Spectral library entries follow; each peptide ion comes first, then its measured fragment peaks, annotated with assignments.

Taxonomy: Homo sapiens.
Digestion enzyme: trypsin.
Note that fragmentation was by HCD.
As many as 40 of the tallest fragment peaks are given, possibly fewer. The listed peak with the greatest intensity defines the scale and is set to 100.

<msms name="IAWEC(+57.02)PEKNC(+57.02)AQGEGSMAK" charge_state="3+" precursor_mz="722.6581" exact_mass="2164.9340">
<mass_to_charge>129.103 133.044 137.117 147.114 157.135 159.093 170.061 185.130 187.088 218.152 258.126 282.182 288.136 290.083 299.105 316.131 355.200 371.211 476.164 493.248 500.255 640.795 655.610 661.284 679.312 753.842 790.345 807.372 825.344 833.858 878.408 889.377 889.873 898.380 982.930 991.420 991.923 1026.941 1038.442 1152.485</mass_to_charge>
<rel>16.5 8.9 7.9 11.2 31.4 100.0 7.9 25.6 7.7 13.4 12.5 8.4 9.2 7.8 9.8 23.3 9.9 14.6 13.4 17.7 13.1 7.7 9.7 7.8 48.1 57.5 16.6 21.0 17.2 50.1 14.1 10.3 14.4 26.4 9.1 23.5 35.3 23.9 9.2 12.1</rel>
<label>"y1-H2O" "immonium C(cam)" "" "y1" "a2" "immonium W" "" "b2" "" "y2" "int(AW)" "" "int(WE-CO)" "int(EC(+57.02))" "" "int(WE)" "int(PEK)" "b3" "int(WEC(+57.02))" "y5" "b4" "y12²⁺" "" "y17³⁺" "y7" "y14²⁺" "y8-NH3" "y8" "y15-NH3²⁺" "y15²⁺" "y9" "y16-H2O²⁺" "y16-NH3²⁺" "y16²⁺" "" "y17²⁺" "y17²⁺ iso1" "y18²⁺" "y10" "y11"</label>
</msms>
Estimated confidence: 99%